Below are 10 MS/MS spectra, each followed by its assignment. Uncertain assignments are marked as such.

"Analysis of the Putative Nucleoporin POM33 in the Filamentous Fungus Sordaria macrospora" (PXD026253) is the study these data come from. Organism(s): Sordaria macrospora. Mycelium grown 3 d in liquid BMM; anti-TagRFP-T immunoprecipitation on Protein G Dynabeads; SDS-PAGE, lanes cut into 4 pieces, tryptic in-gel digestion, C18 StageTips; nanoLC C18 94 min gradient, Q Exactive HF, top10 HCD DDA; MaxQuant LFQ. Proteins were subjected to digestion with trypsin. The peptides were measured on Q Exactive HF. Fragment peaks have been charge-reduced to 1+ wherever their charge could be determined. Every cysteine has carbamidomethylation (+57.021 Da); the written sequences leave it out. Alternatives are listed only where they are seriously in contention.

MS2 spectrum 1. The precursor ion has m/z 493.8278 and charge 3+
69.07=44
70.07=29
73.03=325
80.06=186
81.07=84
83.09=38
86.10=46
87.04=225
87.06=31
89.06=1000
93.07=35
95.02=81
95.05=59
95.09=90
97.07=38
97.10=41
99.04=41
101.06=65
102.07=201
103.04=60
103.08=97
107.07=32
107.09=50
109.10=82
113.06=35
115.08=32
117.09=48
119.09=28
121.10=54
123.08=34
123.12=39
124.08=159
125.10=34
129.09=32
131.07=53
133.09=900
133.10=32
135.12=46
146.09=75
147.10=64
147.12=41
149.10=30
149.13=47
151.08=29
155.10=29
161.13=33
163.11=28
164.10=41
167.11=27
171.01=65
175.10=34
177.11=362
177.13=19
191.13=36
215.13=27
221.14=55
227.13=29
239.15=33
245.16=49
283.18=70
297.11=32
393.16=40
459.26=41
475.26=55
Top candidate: no peptide assigned

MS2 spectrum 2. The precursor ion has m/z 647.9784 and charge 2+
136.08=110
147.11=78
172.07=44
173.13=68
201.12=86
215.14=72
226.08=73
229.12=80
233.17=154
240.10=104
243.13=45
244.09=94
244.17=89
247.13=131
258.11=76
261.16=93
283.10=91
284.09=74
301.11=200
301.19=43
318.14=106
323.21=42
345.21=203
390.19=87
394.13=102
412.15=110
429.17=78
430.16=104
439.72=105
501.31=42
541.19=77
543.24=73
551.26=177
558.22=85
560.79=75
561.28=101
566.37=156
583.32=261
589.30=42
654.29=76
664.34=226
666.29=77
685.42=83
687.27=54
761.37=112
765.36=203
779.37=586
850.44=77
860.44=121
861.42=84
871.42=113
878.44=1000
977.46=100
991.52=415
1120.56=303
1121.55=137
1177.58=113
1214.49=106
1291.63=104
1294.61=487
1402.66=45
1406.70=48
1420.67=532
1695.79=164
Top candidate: no reliable match

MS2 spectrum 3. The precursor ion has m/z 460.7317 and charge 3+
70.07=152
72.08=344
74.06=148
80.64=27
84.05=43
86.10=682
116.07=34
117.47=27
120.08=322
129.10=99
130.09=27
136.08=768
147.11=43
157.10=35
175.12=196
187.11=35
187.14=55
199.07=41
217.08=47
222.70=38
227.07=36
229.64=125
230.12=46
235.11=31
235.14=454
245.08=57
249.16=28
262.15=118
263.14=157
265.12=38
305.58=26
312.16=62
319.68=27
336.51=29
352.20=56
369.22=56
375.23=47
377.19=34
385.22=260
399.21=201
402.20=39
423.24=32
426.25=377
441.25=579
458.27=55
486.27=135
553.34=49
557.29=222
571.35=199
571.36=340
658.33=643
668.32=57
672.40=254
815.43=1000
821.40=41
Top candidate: unidentified

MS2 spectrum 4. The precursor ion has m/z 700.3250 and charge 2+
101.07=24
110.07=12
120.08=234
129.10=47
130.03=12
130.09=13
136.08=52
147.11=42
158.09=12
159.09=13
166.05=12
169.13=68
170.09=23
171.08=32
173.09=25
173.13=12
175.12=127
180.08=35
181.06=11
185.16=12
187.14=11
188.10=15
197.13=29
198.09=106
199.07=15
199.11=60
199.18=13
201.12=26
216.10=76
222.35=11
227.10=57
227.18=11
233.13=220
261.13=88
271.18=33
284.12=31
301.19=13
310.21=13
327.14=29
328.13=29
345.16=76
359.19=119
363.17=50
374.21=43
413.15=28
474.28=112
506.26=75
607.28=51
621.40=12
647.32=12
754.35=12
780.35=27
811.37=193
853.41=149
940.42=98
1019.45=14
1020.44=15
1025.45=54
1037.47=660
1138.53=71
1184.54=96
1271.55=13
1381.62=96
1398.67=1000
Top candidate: KSM(ox)DSKSNGSQSK - tentative, 60%
Peak identities: imm. Q 101.07; y1-H2O+ 129.10; y1-NH3+ 130.09; y1+ 147.11; b2-NH3+ 199.11; b3-H2O+ 345.16; b3+ 363.17; y5+ 506.26; b7+ 780.35; b10-H2O+ 1020.44; y10+ 1037.47; y11+ 1184.54; y12+ 1271.55

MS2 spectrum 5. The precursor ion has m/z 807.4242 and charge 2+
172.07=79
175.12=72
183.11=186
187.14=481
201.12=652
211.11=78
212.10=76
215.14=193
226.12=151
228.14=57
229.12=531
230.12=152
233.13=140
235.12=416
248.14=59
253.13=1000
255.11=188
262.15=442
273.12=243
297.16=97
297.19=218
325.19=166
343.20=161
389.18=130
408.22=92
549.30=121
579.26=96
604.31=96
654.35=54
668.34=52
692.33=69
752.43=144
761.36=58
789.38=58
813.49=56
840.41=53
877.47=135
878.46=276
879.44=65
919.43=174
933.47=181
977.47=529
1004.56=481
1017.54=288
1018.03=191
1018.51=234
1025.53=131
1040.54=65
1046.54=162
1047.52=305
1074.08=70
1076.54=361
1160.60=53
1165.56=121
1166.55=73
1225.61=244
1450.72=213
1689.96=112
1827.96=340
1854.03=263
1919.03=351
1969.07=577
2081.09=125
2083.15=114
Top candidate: none found

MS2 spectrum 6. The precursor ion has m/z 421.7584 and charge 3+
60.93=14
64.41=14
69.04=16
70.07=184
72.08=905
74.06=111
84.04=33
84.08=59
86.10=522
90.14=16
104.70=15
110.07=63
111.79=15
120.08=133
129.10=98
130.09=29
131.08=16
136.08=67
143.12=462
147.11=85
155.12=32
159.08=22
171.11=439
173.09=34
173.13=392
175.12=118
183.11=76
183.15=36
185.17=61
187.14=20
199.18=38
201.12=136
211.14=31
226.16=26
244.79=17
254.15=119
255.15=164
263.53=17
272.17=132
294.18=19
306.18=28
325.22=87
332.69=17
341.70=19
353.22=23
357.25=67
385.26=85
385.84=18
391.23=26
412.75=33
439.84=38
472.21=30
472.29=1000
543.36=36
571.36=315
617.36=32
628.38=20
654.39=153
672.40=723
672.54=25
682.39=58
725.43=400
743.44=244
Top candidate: unassigned

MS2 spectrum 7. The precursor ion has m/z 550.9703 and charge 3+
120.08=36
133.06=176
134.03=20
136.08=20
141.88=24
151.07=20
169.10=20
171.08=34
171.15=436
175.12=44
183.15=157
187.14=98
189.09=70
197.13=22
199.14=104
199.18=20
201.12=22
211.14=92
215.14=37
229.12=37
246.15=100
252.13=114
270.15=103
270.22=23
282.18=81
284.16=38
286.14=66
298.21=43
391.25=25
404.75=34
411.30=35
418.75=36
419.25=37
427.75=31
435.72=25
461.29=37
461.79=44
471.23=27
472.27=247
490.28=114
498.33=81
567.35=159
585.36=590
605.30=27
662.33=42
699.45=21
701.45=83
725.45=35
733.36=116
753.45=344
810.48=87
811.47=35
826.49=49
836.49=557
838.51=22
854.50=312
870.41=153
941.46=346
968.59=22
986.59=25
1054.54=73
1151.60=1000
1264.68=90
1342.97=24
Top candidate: no reliable match

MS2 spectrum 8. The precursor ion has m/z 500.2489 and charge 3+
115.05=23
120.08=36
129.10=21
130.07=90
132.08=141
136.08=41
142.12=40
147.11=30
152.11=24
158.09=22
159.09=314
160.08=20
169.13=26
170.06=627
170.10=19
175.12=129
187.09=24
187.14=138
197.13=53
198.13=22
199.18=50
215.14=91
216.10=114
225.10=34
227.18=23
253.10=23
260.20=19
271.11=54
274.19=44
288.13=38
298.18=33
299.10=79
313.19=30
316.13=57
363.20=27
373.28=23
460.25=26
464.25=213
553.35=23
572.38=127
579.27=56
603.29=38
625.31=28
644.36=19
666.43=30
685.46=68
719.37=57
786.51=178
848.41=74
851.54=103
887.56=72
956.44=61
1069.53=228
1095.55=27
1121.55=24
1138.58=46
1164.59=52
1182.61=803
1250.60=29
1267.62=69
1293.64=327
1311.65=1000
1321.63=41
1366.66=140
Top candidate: TGGDVQNAMHDIIK - leaning, 65%
Peak identities: y1-H2O+ 129.10; y1+ 147.11; y3++ 187.14; y2+ 260.20; y5++ 313.19; y3+ 373.28

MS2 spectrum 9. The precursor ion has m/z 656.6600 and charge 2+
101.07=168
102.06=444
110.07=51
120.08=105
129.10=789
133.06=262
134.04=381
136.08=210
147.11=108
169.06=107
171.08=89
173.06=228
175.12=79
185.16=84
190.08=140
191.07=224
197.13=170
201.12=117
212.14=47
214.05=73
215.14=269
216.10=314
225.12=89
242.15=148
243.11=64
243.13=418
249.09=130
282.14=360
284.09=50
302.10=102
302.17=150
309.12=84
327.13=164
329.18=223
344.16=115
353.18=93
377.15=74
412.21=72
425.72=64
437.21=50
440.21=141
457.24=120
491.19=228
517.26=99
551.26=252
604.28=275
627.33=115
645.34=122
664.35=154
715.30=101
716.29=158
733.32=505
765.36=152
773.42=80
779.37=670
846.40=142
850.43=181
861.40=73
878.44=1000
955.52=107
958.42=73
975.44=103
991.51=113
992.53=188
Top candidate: none found

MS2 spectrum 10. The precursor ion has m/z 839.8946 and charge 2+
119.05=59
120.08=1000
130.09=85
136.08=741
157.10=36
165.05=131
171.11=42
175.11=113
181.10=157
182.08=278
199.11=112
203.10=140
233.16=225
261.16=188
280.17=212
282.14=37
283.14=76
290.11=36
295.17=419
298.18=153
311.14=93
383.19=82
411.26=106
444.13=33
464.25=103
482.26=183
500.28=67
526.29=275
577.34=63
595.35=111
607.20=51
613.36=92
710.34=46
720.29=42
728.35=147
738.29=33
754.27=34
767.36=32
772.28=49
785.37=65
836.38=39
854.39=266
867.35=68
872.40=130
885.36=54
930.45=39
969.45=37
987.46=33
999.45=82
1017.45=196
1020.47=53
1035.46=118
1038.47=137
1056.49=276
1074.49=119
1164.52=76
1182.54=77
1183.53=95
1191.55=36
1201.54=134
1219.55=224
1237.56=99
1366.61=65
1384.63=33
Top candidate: unknown